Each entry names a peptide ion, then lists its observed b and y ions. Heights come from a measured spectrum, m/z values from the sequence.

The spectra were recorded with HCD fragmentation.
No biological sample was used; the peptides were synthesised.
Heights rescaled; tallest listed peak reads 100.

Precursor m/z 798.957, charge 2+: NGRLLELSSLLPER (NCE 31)
	172.072:3.4 b2
	175.119:100.0 y1
	304.162:8.9 y2
	328.173:28.2 b3
	401.214:54.3 y3
	441.257:7.2 b4
	514.298:16.6 y4
	627.382:7.9 y5
	683.383:35.8 b6
	714.414:8.9 y6
	741.936:8.3 y13++
	801.446:27.8 y7
	914.531:49.9 y8
	970.532:14.7 b9
	1043.573:33.7 y9
	1083.616:23.4 b10
	1156.657:20.8 y10
	1196.700:59.5 b11
	1269.741:39.3 y11
	1422.795:39.4 b13

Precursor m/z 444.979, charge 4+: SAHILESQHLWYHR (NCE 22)
	156.593:2.6 y2++
	159.076:10.8 b2
	175.119:9.9 y1
	238.124:2.5 y3++
	261.655:5.7 b5++
	296.135:41.4 b3
	304.493:3.2 y6+++
	312.178:36.6 y2
	326.177:14.4 b6++
	369.693:2.5 b7++
	376.190:42.3 y8+++
	387.706:16.2 y5++
	409.219:33.9 b4
	419.204:6.6 y9+++
	433.722:2.0 b8++
	456.235:63.4 y6++
	456.898:19.3 y10+++
	475.241:24.2 y3
	494.593:21.4 y11+++
	502.251:14.9 b9++
	520.265:14.2 y7++
	522.303:29.2 b5
	534.932:3.5 b13+++
	540.279:72.7 y12+++
	558.793:15.4 b10++
	563.781:100.0 y8++
	563.958:23.4 y13+++
	628.302:88.2 y9++
	651.346:23.9 b6
	651.833:10.6 b11++
	661.320:27.1 y4
	684.844:28.6 y10++
	738.378:3.2 b7
	741.386:7.7 y11++
	774.405:9.7 y5
	911.464:2.3 y6

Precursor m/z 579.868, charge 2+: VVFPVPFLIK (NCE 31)
	147.113:7.9 y1
	199.144:82.8 b2
	260.197:3.6 y2
	309.205:2.0 y5++
	346.213:9.8 b3
	358.739:3.2 y6++
	373.281:3.3 y3
	407.265:46.1 y7++
	480.799:57.2 y8++
	617.402:71.5 y5
	716.471:18.1 y6
	813.523:100.0 y7
	960.592:53.6 y8

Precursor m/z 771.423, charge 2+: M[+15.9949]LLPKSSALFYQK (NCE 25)
	147.113:10.1 y1
	261.127:36.3 b2
	275.171:6.2 y2
	374.211:60.4 b3
	438.235:6.7 y3
	552.810:5.5 b10++
	584.822:20.9 y10++
	641.364:11.7 y11++
	856.456:4.1 y7
	943.488:9.9 y8
	957.544:7.3 b9
	1071.583:4.7 y9
	1104.612:11.3 b10
	1168.636:100.0 y10
	1267.676:3.9 b11
	1281.720:5.5 y11